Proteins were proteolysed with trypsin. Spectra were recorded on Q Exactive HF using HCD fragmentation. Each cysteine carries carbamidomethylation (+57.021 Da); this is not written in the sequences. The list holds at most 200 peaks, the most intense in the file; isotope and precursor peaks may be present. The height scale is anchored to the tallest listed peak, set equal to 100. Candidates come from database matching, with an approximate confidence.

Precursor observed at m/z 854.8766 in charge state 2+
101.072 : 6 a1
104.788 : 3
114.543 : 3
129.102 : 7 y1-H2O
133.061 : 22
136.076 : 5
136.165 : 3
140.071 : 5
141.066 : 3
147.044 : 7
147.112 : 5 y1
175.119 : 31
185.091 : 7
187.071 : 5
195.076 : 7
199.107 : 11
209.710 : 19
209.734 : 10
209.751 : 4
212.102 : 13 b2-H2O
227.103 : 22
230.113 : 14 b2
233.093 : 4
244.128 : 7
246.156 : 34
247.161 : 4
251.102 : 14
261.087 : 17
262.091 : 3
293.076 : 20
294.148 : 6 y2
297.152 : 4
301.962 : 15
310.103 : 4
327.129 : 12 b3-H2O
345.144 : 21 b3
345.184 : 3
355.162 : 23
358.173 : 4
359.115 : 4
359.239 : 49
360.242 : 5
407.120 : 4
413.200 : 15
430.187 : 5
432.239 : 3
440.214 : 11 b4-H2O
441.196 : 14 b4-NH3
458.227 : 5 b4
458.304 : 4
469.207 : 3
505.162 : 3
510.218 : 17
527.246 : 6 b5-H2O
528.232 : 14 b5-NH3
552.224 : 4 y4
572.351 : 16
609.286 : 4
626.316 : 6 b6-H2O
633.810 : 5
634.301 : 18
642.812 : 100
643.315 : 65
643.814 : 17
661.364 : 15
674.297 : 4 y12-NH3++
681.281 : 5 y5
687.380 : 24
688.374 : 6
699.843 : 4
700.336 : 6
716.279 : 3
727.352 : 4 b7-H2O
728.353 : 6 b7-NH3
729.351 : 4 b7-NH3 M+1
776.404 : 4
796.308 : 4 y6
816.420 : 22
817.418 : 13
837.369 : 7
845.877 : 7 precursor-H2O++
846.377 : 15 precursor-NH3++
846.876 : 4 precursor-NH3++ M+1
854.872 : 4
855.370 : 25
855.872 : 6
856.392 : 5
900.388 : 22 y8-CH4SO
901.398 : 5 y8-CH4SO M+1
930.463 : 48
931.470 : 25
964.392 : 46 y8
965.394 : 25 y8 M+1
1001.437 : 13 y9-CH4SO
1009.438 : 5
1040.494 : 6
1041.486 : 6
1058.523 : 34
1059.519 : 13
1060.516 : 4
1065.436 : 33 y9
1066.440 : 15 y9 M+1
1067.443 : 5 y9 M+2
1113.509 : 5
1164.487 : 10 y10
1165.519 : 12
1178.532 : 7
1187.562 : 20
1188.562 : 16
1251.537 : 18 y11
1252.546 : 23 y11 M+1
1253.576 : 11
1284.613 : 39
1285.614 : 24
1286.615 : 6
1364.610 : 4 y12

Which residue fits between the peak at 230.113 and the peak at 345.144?
Here the gap is 115.031, a match for aspartate (D) with its residue mass of 115.027.

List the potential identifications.
1) QTDLSVTPADEEEM(+15.99)K (90%)

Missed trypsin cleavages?
No, none.